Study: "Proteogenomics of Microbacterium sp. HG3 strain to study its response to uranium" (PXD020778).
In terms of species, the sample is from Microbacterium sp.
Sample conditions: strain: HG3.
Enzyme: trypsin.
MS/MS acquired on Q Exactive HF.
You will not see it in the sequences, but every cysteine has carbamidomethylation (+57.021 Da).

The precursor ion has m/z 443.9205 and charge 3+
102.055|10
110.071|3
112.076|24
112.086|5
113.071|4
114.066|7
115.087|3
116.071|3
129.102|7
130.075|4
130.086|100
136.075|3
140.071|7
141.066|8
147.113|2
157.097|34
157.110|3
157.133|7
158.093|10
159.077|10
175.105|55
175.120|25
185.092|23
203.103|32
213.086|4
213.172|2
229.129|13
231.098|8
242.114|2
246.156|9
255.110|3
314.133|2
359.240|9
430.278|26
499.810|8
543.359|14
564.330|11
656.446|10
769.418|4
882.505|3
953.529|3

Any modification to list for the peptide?
The answer is no.

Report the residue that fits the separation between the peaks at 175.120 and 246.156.
The distance between the peaks is 71.036, which fits the residue mass of alanine (A), 71.037.

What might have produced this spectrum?
- TTEADRILAIAR	very high

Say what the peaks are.
m/z 175.120: y1 +R
m/z 246.156: y2 +A
m/z 359.240: y3 +I
m/z 430.278: y4 +A
m/z 543.359: y5 +L
m/z 656.446: y6 +I
m/z 499.810: y9++ +ADR
m/z 564.330: y10++ +E
m/z 203.103: b2 +TT
m/z 157.110: y1-H2O
m/z 158.093: y1-NH3
m/z 229.129: y2-NH3
m/z 185.092: b2-H2O
m/z 314.133: b3-H2O
m/z 175.105: a2
m/z 213.086: int. TE-H2O
m/z 231.098: int. TE
m/z 102.055: imm(E)
m/z 112.086: imm(R-NH3)

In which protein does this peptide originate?
DNA gyrase subunit A (gyrA, A0ACD4B600, Microbacterium maritypicum), residues 808 to 819.

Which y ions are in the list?
y1, y2, y3, y4, y5, y6, y9 and y10.